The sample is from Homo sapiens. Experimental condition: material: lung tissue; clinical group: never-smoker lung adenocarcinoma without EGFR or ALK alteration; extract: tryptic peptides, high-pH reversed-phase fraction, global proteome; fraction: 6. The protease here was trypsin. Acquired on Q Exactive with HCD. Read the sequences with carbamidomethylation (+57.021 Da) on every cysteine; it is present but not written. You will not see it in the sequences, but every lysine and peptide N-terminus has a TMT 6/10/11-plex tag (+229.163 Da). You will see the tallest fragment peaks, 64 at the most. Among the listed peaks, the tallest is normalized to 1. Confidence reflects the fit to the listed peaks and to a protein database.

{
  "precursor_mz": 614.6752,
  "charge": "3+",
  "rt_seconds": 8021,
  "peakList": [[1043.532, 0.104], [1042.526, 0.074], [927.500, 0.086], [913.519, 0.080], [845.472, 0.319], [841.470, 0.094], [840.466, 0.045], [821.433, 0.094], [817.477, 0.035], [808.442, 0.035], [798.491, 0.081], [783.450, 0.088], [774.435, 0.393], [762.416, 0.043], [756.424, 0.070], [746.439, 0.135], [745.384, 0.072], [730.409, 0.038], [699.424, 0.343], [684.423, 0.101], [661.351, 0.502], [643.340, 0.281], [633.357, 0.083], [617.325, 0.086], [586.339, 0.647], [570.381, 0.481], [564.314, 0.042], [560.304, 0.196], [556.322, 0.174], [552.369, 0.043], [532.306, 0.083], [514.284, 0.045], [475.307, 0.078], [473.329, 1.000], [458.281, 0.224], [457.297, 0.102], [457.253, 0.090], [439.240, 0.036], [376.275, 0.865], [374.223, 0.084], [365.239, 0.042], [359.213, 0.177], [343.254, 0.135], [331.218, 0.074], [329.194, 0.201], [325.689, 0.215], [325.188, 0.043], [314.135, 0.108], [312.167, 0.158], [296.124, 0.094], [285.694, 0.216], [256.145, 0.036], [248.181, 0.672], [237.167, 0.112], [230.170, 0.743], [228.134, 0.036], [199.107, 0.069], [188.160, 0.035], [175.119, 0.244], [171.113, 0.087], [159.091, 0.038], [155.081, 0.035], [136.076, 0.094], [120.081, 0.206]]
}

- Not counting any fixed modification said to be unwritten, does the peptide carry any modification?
  No modifications to list.

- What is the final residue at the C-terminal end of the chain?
  Lysine, K.

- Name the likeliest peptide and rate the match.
  GSWTLAPTDNPPK, probability 99%

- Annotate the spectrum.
  376.275 y1+; 473.329 y2+; 237.167 y2++; 570.381 y3+; 285.694 y3++; 684.423 y4+; 374.223 b2+; 560.304 b3+; 661.351 b4+; 774.435 b5+; 845.472 b6+; 552.369 y3-H2O+; 643.340 b4-H2O+; 756.424 b5-H2O+; 532.306 a3+; 633.357 a4+; 746.439 a5+; 817.477 a6+; 171.113 internal PT-CO; 199.107 internal PT; 296.124 internal PTD-H2O; 314.135 internal PTD; 159.091 immonium W; 230.170 whole tag

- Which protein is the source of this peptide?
  Docking protein 1 (DOK1, Q99704), residues 122 to 134.

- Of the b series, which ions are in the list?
  b2, b3, b4, b5 and b6.

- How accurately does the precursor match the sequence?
  The calculated m/z comes out at 614.6769, for an error of -2.8 ppm.